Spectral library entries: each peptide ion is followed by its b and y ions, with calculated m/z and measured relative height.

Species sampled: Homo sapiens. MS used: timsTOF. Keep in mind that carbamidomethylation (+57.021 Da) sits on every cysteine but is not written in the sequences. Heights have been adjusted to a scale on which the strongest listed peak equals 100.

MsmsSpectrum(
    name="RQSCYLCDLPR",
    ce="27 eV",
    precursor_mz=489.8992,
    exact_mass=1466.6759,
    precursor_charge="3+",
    peakList={272.172: (40, "y2+"), 285.167: (62, "b2+"), 330.660: (39, "y5++"), 348.150: (67, "b5++"), 372.199: (34, "b3+"), 385.256: (58, "y3+"), 500.283: (67, "y4+"), 532.230: (37, "b4+"), 660.313: (100, "y5+"), 695.293: (73, "b5+"), 773.397: (18, "y6+"), 808.377: (36, "b6+"), 936.461: (14, "y7+"), 1083.435: (36, "b8+")}
)

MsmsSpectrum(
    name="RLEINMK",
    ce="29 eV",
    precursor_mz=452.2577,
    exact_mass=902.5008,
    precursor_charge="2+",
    peakList={270.192: (11, "b2+"), 278.153: (13, "y2+"), 392.196: (17, "y3+"), 399.235: (24, "b3+"), 505.280: (14, "y4+"), 512.319: (26, "b4+"), 626.362: (100, "b5+"), 634.323: (23, "y5+"), 747.407: (8, "y6+"), 757.403: (23, "b6+")}
)

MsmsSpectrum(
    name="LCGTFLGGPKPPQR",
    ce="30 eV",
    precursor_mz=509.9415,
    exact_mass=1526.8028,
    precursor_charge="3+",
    peakList={274.122: (33, "b2+"), 390.230: (19, "y7++"), 400.230: (15, "y3+"), 418.741: (46, "y8++"), 475.283: (36, "y9++"), 497.283: (100, "y4+"), 548.817: (30, "y10++"), 579.260: (34, "b5+"), 599.341: (49, "y11++"), 625.378: (15, "y5+"), 627.851: (39, "y12++"), 677.353: (39, "b13++"), 707.867: (58, "y13++"), 722.431: (63, "y6+"), 779.452: (15, "y7+"), 806.387: (17, "b8+"), 836.474: (89, "y8+"), 949.558: (32, "y9+"), 1096.626: (18, "y10+")}
)

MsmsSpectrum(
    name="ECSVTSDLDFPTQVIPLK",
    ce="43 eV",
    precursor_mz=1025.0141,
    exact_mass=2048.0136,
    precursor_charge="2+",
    peakList={260.197: (34, "y2+"), 290.081: (56, "b2+"), 357.250: (90, "y3+"), 470.334: (100, "y4+"), 476.181: (41, "b4+"), 569.402: (33, "y5+"), 577.229: (71, "b5+"), 664.261: (25, "b6+"), 779.288: (51, "b7+"), 892.372: (41, "b8+"), 895.561: (48, "y8+"), 1007.399: (28, "b9+"), 1042.630: (22, "y9+"), 1154.467: (25, "b10+"), 1157.656: (19, "y10+"), 1270.741: (46, "y11+"), 1472.800: (58, "y13+"), 1573.847: (58, "y14+")}
)

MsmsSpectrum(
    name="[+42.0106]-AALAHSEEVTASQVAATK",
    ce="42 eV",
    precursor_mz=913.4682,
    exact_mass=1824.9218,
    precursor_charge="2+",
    peakList={248.160: (71, "y2+"), 390.235: (100, "y4+"), 593.304: (89, "b6+"), 704.394: (68, "y7+"), 851.389: (77, "b8+"), 876.479: (60, "y9+"), 1320.664: (37, "y13+"), 1457.723: (30, "y14+")}
)

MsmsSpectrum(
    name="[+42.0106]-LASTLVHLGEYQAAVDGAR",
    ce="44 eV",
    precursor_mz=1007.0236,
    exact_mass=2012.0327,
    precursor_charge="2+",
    peakList={418.204: (90, "y4+"), 528.303: (79, "b5+"), 588.310: (74, "y6+"), 627.371: (74, "b6+"), 659.347: (88, "y7+"), 764.430: (84, "b7+"), 787.406: (100, "y8+"), 877.514: (42, "b8+"), 934.536: (54, "b9+"), 1136.533: (43, "y11+"), 1249.617: (46, "y12+"), 1386.676: (59, "y13+")}
)

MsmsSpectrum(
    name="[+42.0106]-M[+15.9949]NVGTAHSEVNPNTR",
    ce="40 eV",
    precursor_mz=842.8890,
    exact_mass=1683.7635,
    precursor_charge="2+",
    peakList={304.096: (88, "b2+"), 403.165: (47, "b3+"), 460.186: (53, "b4+"), 487.262: (60, "y4+"), 601.305: (49, "y5+"), 700.374: (32, "y6+"), 769.330: (69, "b7+"), 856.362: (74, "b8+"), 916.448: (48, "y8+"), 1053.507: (25, "y9+"), 1084.473: (79, "b10+"), 1124.544: (100, "y10+"), 1282.613: (47, "y12+")}
)

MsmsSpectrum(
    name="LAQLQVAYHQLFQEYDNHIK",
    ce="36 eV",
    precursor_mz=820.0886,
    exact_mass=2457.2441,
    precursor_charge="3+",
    peakList={313.187: (49, "b3+"), 426.271: (33, "b4+"), 459.719: (27, "y7++"), 511.299: (49, "y4+"), 512.782: (100, "b9++"), 554.330: (49, "b5+"), 576.812: (99, "b10++"), 626.326: (70, "y5+"), 633.354: (69, "b11++"), 653.398: (72, "b6+"), 717.854: (55, "y11++"), 724.435: (95, "b7+"), 789.389: (31, "y6+"), 835.438: (98, "b14++"), 867.915: (22, "y13++"), 887.499: (38, "b8+"), 903.434: (66, "y14++"), 918.432: (57, "y7+"), 952.968: (57, "y15++"), 1016.997: (49, "y16++"), 1046.490: (70, "y8+"), 1073.539: (81, "y17++"), 1100.035: (44, "b18++"), 1137.569: (55, "y18++"), 1152.616: (16, "b10+"), 1173.087: (30, "y19++"), 1193.559: (16, "y9+"), 1306.643: (31, "y10+")}
)

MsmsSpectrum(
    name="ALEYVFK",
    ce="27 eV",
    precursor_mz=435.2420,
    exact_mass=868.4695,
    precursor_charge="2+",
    peakList={294.181: (56, "y2+"), 314.171: (18, "b3+"), 393.250: (14, "y3+"), 477.234: (20, "b4+"), 556.313: (33, "y4+"), 685.356: (100, "y5+"), 798.440: (34, "y6+")}
)

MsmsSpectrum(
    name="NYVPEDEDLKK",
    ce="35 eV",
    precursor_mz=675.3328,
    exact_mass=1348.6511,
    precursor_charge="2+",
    peakList={278.114: (71, "b2+"), 377.182: (45, "b3+"), 632.361: (100, "y5+"), 747.388: (36, "y6+"), 876.431: (49, "y7+"), 973.484: (29, "y8+"), 1072.552: (60, "y9+")}
)

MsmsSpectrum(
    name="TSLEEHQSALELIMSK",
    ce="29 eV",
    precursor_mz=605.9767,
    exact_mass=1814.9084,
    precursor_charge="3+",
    peakList={302.171: (41, "b3+"), 365.185: (27, "y3+"), 413.190: (37, "b7++"), 431.214: (40, "b4+"), 478.269: (30, "y4+"), 492.225: (22, "b9++"), 496.278: (53, "y9++"), 548.767: (18, "b10++"), 560.256: (12, "b5+"), 591.353: (17, "y5+"), 613.288: (53, "b11++"), 628.837: (49, "y11++"), 693.358: (95, "y12++"), 720.396: (100, "y6+"), 757.880: (75, "y13++"), 791.893: (53, "b14++"), 814.422: (48, "y14++"), 825.374: (44, "b7+"), 833.480: (29, "y7+"), 857.938: (67, "y15++"), 904.517: (27, "y8+"), 983.443: (40, "b9+"), 991.549: (21, "y9+"), 1096.527: (30, "b10+"), 1225.570: (30, "b11+")}
)

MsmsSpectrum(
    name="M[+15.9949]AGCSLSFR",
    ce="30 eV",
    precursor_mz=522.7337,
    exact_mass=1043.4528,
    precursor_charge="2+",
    peakList={219.080: (31, "b2+"), 276.101: (28, "b3+"), 322.187: (39, "y2+"), 409.219: (100, "y3+"), 522.303: (48, "y4+"), 523.164: (23, "b5+"), 609.336: (93, "y5+"), 723.280: (16, "b7+"), 769.366: (39, "y6+"), 826.388: (90, "y7+"), 870.348: (19, "b8+"), 897.425: (22, "y8+")}
)

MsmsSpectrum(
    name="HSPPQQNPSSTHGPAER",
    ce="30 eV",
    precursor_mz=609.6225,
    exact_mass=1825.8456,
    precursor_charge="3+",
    peakList={472.251: (44, "y4+"), 529.273: (23, "y5+"), 649.797: (100, "b12++"), 789.364: (17, "b7+"), 801.885: (61, "y15++"), 1038.496: (45, "y10+")}
)

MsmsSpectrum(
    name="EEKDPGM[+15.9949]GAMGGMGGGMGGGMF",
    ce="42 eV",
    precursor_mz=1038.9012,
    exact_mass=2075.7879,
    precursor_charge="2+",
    peakList={411.170: (82, "y4+"), 468.191: (79, "y5+"), 502.214: (51, "b4+"), 599.232: (76, "y6+"), 656.253: (100, "y7+"), 656.289: (61, "b6+"), 770.296: (42, "y9+"), 931.383: (86, "b9+"), 958.358: (82, "y11+"), 1015.379: (64, "y12+"), 1062.423: (64, "b10+"), 1146.420: (51, "y13+"), 1176.466: (45, "b12+"), 1307.506: (46, "b13+"), 1609.611: (83, "b17+")}
)